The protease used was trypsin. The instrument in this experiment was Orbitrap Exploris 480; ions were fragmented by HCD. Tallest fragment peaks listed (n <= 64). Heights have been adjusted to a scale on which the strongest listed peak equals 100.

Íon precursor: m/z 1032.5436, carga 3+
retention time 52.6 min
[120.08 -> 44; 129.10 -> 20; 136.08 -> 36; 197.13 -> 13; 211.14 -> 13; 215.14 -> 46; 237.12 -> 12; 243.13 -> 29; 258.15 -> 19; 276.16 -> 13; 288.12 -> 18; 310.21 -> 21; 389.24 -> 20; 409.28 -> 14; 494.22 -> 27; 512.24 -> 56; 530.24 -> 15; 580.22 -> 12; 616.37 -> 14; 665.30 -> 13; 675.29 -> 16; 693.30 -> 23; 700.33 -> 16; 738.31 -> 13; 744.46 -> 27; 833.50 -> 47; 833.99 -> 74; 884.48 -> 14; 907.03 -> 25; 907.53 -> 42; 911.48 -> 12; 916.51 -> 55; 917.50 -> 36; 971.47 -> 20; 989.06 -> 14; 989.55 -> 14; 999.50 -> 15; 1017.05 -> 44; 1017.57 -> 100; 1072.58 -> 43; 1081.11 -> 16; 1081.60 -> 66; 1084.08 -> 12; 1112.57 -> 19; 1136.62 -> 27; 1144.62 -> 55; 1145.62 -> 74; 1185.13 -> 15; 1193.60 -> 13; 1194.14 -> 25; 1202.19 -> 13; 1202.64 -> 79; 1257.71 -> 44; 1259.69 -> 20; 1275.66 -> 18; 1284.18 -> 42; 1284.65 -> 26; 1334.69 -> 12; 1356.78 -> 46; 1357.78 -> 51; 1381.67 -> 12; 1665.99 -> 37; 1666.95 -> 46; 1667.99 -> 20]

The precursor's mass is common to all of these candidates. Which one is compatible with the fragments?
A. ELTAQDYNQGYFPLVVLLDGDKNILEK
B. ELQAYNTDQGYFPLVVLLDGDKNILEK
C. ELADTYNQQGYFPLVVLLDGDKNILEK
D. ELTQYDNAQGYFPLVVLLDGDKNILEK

Answer: C, ELADTYNQQGYFPLVVLLDGDKNILEK.

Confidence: very strong
Fragment matches: {"y10 M+1": 1145.62, "b5-H2O": 512.24, "y8": 916.51, "y10": 1144.62, "y12 M+1": 1357.78, "y15^2": 833.50, "y12": 1356.78, "a2": 215.14, "immonium F": 120.08, "y11": 1257.71, "y18^2": 1017.05, "y19-NH3^2": 1072.58, "y16^2 M+1": 907.53, "y15": 1665.99, "immonium Y": 136.08, "b2": 243.13, "y20-NH3^2": 1136.62, "y6": 744.46, "y16^2": 907.03, "b6": 693.30, "internal PLV": 310.21, "y3": 389.24, "y1-H2O": 129.10, "y2-H2O": 258.15, "internal ADT": 288.12, "y19^2": 1081.11, "b6-H2O": 675.29, "b5": 530.24, "y5": 616.37, "internal PLVV": 409.28, "y2": 276.16, "internal PL": 211.14}